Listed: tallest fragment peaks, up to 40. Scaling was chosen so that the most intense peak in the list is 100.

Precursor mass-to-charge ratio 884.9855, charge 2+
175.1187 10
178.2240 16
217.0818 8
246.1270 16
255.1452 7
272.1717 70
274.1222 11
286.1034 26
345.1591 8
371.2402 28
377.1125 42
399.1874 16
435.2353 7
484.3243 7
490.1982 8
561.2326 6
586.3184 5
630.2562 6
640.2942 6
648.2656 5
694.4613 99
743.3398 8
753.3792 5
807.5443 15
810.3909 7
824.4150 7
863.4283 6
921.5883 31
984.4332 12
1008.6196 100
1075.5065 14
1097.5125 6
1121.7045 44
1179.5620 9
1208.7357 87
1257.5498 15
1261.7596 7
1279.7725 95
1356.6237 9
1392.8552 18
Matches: {"SEC[Carbamidomethyl]IASLSNIPLLVPR": 0.99}
Calculated mass: 1767.9553 Da | Precursor error: +0.6 ppm | Bond coverage: 13 of 15 | Precursor neutral mass: 1767.956 Da
Ions assigned: 175.12: y1; 217.08: b2; 246.13: int(C[Carbamidomethyl]I-28); 255.15: y2-17; 272.17: y2; 274.12: int(C[Carbamidomethyl]I); 345.16: int(C[Carbamidomethyl]IA); 371.24: y3; 377.11: b3; 484.32: y4; 490.20: b4; 561.23: b5; 630.26: b6-18; 648.27: b6; 694.46: y6; 743.34: b7-18; 807.54: y7; 921.59: y8; 1008.62: y9; 1075.51: b10; 1121.70: y10; 1208.74: y11; 1261.76: y12-18; 1279.77: y12; 1392.86: y13

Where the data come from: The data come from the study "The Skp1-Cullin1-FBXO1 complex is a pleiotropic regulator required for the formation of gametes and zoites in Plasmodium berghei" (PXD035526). The biological source of the sample is Plasmodium berghei anka.